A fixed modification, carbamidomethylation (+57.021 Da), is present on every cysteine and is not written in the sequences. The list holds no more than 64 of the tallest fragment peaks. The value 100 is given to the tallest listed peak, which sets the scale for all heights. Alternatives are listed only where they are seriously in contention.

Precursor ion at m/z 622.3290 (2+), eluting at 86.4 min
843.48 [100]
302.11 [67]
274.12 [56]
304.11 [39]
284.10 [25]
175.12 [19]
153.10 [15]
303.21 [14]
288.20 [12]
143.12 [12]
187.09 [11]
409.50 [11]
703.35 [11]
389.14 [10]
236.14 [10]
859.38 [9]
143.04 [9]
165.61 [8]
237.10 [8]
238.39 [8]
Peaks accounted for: 175.12 y1 | 274.12 a2 | 284.10 b2-H2O | 288.20 y2 | 302.11 b2 | 843.48 y7
Sequence: DWVPMVVELR, 0.90
PTMs: none
Theoretical neutral mass: 1242.6431 Da
Mass error: +0.3 ppm
Explained intensity: 62%
Backbone bonds with an ion: 4 of 9
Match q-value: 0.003
Source protein: FRAS1-related extracellular matrix protein 2 (FREM2, F1MFH3)
Protein's organism: Bos taurus
Precursor neutral mass: 1242.643 Da
Residues whose order the peaks leave open: D1-W2, P4-E8

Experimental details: Sampled organism(s): Bos taurus. Protease for the digest: trypsin. Acquisition: HCD on Q Exactive HF.